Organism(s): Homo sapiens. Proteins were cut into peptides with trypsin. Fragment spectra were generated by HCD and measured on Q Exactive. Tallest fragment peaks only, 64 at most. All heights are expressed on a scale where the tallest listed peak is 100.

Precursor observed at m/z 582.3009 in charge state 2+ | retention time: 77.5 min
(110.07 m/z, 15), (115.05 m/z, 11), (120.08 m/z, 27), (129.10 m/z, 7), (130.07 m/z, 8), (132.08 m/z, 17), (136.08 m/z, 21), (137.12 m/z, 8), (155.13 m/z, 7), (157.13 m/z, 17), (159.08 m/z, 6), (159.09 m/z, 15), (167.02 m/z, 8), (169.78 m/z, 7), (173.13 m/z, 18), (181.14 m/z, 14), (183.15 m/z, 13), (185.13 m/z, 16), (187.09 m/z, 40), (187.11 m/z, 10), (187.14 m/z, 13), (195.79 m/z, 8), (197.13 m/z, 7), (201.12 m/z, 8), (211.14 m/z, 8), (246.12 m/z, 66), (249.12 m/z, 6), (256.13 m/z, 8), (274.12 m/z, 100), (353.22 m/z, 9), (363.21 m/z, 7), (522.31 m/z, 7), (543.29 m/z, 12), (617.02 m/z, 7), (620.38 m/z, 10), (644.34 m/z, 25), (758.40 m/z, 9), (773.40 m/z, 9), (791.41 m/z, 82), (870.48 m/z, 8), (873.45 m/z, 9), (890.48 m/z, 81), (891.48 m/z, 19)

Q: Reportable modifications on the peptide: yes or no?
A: Yes: a heavy SILAC label on R9.

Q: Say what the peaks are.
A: 181.14 [y1], 543.29 [y4], 644.34 [y5], 791.41 [y6], 890.48 [y7], 274.12 [b2], 363.21 [y3-NH3], 773.40 [y6-H2O], 873.45 [y7-NH3], 246.12 [a2], 249.12 [int FT], 120.08 [imm(F)], 136.08 [imm(Y)], 159.09 [imm(W)]

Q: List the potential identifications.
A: SWVFTYAQR(+6), probability 99%

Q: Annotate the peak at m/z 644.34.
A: That's y5 at m/z 644.34, in other words the last 5 residues (TYAQR), charge 1+.